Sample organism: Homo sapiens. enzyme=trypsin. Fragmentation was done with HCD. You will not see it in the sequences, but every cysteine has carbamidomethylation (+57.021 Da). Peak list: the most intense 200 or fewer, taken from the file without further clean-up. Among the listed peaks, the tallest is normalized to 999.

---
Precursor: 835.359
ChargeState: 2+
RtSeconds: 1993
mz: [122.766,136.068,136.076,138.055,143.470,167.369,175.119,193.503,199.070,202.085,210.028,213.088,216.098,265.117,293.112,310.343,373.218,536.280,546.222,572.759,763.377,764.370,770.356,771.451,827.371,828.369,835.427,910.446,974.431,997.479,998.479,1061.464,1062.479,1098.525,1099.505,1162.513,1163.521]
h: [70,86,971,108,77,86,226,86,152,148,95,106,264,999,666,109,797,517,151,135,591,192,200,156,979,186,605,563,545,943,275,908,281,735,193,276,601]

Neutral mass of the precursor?
A neutral mass of 1668.703 Da follows from (m/z − 1.00728) × 2.

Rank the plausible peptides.
  YESQTSFGSM[Oxidation]YPTR, 0.99

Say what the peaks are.
y1 (175.12), y3 (373.22), y4 (536.28), y6 (770.36), y7 (827.37), y8 (974.43), y9 (1061.46), y10 (1162.51), b2 (293.11), y10-H2O^2+ (572.76), a2 (265.12), int. SQ (216.10), Imm-Y (136.08), y7 isotope (828.37)

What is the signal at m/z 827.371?
The m/z 827.371 peak is y7, meaning the last 7 residues (GSMYPTR), charge 1+.

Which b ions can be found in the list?
b2.

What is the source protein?
CXXC-type zinc finger protein 1 (CXXC1, Q9P0U4), residues 509 to 522.

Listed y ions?
y1, y3, y4, y6, y7, y8, y9 and y10.